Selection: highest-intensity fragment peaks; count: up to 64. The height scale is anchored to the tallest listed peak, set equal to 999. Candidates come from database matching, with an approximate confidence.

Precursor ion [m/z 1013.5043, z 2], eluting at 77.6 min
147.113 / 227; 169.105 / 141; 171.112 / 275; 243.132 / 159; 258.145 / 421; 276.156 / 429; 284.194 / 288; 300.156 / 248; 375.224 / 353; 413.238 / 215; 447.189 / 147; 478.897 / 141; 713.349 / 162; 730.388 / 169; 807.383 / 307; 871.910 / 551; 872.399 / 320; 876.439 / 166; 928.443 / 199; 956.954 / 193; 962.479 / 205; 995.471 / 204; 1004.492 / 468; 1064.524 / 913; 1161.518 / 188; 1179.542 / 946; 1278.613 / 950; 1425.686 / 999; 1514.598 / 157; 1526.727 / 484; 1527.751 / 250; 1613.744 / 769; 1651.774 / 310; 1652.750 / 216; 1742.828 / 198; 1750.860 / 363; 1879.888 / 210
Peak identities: 147.113 -> y(1)+ +K, 276.156 -> y(2)+ +E, 375.224 -> y(3)+ +V, 876.439 -> y(7)+, 1064.524 -> y(9)+ +TS, 1179.542 -> y(10)+ +D, 1278.613 -> y(11)+ +V, 1425.686 -> y(12)+ +F, 713.349 -> y(12)++, 1526.727 -> y(13)+ +T, 1613.744 -> y(14)+ +S, 807.383 -> y(14)++, 1742.828 -> y(15)+ +E, 871.910 -> y(15)++, 928.443 -> y(16)++ +I, 956.954 -> y(17)++ +G, 171.112 -> b(2)+ +LG, 284.194 -> b(3)+ +I, 413.238 -> b(4)+ +E, 962.479 -> b(9)+, 1651.774 -> b(15)+, 1750.860 -> b(16)+ +V, 1879.888 -> b(17)+ +E, 258.145 -> y(2)-H2O+, 1161.518 -> y(10)-H2O+, 730.388 -> b(7)-H2O+, 1004.492 -> precursor-H2O++, 243.132 -> internal-IE, 300.156 -> internal-GIE
Proposed peptide: LGIESTFVDTSSREEVEK
How sure: firm, 99%
Modifications: none
Formula: C86H140N22O34
Monoisotopic mass: 2024.9902 Da
Precursor mass error: +1.9 ppm
Protein's organism: Bacillus atrophaeus
Measured neutral mass: 2024.994 Da
Residues the ladder does not order: T10-S11, S12-E15

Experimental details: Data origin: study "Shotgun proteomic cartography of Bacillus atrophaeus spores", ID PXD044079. Sample species: Bacillus atrophaeus ATCC 9372. Protein digestion was performed with trypsin. The instrument used was Q Exactive HF.